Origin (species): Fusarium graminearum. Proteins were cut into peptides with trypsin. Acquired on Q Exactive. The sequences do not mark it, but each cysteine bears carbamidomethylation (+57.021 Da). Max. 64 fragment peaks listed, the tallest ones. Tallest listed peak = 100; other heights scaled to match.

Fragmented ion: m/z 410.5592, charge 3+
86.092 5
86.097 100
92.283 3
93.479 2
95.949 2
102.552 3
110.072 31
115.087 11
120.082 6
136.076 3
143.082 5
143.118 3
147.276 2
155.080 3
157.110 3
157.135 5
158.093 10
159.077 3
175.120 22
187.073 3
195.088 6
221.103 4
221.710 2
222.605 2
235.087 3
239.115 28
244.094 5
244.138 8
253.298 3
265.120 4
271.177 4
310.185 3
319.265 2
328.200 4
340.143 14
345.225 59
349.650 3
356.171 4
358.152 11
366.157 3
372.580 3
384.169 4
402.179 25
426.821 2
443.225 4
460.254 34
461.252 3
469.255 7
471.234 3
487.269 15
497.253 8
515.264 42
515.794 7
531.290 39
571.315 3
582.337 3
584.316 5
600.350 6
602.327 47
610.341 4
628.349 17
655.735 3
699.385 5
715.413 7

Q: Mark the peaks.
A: 175.120 [y1] | 345.225 [y3] | 460.254 [y4] | 531.290 [y5] | 602.327 [y6] | 715.413 [y7] | 239.115 [b2] | 402.179 [b3] | 515.264 [b4] | 628.349 [b5] | 699.385 [b6] | 443.225 [b8++] | 157.110 [y1-H2O] | 158.093 [y1-NH3] | 271.177 [y2-NH3] | 328.200 [y3-NH3] | 584.316 [y6-H2O] | 221.103 [b2-H2O] | 384.169 [b3-H2O] | 497.253 [b4-H2O] | 610.341 [b5-H2O] | 487.269 [a4] | 600.350 [a5] | 115.087 [internal AA-CO] | 143.082 [internal AA] | 159.077 [internal AD-CO] | 187.073 [internal AD] | 244.094 [internal ADG] | 265.120 [internal TY] | 86.097 [Imm-L/I] | 110.072 [Imm-H] | 136.076 [Imm-Y]

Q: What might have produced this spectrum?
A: HTYILAADGLR
Estimated confidence: almost certain, 99%
Could also be: nothing close